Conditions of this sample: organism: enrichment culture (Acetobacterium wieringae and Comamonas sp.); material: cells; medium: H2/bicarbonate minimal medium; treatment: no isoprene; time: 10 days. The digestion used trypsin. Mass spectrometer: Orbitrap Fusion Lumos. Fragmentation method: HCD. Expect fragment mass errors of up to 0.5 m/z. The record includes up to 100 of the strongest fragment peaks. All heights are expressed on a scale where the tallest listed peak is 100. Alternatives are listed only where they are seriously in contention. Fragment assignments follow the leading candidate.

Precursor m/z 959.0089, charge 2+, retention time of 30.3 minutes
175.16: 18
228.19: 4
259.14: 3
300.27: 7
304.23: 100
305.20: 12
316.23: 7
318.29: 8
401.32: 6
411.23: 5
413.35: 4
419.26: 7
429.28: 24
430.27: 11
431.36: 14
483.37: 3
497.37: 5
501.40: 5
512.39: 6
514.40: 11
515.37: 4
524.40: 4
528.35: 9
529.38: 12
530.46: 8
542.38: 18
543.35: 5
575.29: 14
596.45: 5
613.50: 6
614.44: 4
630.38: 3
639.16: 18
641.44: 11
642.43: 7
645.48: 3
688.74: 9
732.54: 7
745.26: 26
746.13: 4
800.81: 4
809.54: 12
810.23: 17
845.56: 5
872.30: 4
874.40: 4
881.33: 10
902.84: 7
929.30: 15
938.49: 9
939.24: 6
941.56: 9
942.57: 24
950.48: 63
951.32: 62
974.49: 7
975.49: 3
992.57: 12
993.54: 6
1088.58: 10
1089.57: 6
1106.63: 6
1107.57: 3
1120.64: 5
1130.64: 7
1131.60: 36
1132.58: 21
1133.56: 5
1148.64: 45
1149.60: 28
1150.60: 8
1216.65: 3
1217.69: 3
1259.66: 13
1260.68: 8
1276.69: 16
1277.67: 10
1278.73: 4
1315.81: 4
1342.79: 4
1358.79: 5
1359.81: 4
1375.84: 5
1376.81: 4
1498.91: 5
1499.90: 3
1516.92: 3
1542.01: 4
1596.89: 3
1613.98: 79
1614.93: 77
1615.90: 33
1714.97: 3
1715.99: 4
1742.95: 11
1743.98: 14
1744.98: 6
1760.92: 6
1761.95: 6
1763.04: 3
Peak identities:
mz,ion
175.16,y(1)+ +R
304.23,y(2)+ +E
419.26,y(3)+ +D
575.29,y(4)+ +R
938.49,y(7)+ +YAE
1148.64,y(9)+ +PI
1276.69,y(10)+ +K
639.16,y(10)++
1375.84,y(11)+ +V
688.74,y(11)++
745.26,y(12)++ +L
809.54,y(13)++ +E
300.27,b(3)+ +LGE
429.28,b(4)+ +E
542.38,b(5)+ +L
641.44,b(6)+ +V
1342.79,b(12)+
1498.91,b(13)+ +R
1613.98,b(14)+ +D
1742.95,b(15)+ +E
1130.64,y(9)-H2O+
1131.60,y(9)-NH3+
1259.66,y(10)-NH3+
1358.79,y(11)-NH3+
411.23,b(4)-H2O+
524.40,b(5)-H2O+
1596.89,b(14)-NH3+
514.40,a(5)+
613.50,a(6)+
1714.97,a(15)+
950.48,precursor-H2O++
543.35,b(5)+ isotope
1132.58,y(9)-NH3+ isotope
1149.60,y(9)+ isotope
1260.68,y(10)-NH3+ isotope
1277.67,y(10)+ isotope
1359.81,y(11)-NH3+ isotope
1376.81,y(11)+ isotope
1499.90,b(13)+ isotope
1614.93,b(14)+ isotope
1743.98,b(15)+ isotope
Proposed peptide: LGEELVKPIYAERDER (prob. 0.99)
Explained intensity: 62%
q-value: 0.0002